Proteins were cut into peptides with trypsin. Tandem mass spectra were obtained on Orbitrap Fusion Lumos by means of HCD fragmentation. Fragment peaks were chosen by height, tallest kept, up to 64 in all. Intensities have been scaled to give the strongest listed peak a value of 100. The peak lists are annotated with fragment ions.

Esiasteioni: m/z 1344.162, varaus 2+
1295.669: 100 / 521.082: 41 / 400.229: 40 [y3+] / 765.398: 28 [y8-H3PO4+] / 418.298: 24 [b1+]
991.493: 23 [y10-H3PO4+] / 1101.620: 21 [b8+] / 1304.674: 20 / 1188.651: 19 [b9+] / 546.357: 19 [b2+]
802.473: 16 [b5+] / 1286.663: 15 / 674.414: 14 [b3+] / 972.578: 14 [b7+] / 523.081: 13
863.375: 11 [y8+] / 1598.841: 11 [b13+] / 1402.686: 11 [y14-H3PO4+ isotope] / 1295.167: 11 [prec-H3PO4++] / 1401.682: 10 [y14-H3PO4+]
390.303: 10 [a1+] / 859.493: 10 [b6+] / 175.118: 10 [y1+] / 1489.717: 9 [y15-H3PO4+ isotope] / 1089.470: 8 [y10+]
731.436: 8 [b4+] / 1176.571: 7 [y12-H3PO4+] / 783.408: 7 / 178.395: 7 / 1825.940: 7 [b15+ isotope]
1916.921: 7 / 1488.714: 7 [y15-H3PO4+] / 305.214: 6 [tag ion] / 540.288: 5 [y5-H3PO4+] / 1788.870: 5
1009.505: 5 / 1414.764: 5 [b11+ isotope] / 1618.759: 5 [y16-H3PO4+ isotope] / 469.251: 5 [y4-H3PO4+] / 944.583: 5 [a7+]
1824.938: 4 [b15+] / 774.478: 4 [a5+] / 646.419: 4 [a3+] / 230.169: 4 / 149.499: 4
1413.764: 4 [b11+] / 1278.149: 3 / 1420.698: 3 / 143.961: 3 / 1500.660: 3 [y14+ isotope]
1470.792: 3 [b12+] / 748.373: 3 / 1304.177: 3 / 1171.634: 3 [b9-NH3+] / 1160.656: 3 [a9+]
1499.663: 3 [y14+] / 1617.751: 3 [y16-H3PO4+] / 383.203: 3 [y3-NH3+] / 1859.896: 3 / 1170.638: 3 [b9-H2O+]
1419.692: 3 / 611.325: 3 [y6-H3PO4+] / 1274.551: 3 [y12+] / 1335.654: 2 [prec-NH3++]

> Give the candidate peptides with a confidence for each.
[TMTpro]-LQQGAGLESPQGQPEPGAAS[Phospho]PQR
Chance of being right: 0.99

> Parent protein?
Coiled-coil domain-containing protein 86 (CCDC86, Q9H6F5), residues 72 to 94.

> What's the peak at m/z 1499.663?
The peak at m/z 1499.663 is assigned to y14+, which represents the last 14 residues (PQGQPEPGAASPQR), charge 1+.